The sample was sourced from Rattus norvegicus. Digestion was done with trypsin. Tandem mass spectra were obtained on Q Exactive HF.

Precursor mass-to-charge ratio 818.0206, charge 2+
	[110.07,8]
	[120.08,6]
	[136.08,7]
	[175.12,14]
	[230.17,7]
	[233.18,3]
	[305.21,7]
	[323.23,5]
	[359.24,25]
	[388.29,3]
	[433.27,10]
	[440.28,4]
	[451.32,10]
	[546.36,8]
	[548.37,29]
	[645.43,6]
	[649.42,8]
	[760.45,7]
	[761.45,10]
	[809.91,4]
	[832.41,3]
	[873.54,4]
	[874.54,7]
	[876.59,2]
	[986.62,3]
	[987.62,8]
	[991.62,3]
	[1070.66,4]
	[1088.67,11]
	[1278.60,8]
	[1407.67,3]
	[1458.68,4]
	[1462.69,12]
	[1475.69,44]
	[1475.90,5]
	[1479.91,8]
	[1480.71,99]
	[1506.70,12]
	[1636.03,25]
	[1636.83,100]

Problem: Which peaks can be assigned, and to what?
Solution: [(548.37, "y2+"), (433.27, "b1+"), (451.32, "y1+"), (649.42, "y3+"), (546.36, "b2+"), (760.45, "b4+"), (305.21, "tag ion"), (645.43, "b3+"), (873.54, "b5+"), (986.62, "b6+")]

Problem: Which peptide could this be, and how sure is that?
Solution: {"[TMTpro]-QLVDLLTPK[TMTpro]": "99%"}

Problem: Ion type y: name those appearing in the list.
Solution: y1, y2 and y3.